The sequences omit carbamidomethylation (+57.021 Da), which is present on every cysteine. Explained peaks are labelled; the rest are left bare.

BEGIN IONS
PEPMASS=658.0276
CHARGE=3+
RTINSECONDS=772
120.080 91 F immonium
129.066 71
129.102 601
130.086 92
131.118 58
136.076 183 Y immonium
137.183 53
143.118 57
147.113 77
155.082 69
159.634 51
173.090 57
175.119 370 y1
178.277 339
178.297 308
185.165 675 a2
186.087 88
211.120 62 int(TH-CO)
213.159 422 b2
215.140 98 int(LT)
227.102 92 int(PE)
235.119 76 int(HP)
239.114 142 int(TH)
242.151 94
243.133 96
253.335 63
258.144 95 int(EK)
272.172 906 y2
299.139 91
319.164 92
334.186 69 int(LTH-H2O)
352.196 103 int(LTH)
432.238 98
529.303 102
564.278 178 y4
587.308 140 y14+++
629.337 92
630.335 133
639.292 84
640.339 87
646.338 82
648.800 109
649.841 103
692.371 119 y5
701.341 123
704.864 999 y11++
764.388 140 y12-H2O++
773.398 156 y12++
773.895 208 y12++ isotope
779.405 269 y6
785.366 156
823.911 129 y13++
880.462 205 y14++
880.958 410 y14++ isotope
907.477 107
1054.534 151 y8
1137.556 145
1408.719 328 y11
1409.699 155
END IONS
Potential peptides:
* LVLTHPEKFQSKYEPR (firm)
Mods: none
Calculated monoisotopic mass: 1971.0578 Da
Mass error: +1.6 ppm
Bonds covered: 10 of 15
Protein's organism: Mus musculus
Residues whose order the peaks leave open: L1-V2, P6-K8, F9-Q10, Y13-E14

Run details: Source species: Mus musculus. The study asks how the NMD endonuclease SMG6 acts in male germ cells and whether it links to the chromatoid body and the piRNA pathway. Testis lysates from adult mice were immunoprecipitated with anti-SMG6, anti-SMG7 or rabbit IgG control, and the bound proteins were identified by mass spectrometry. Experimental condition: material: chromatoid body from testis; genotype: Smg6 germ-cell conditional knockout (Ngn3-Cre); extract: DDX4 immunoprecipitation (chromatoid body isolation). Cleaved with trypsin. The spectra come from LTQ Orbitrap Elite, and fragmentation was by HCD.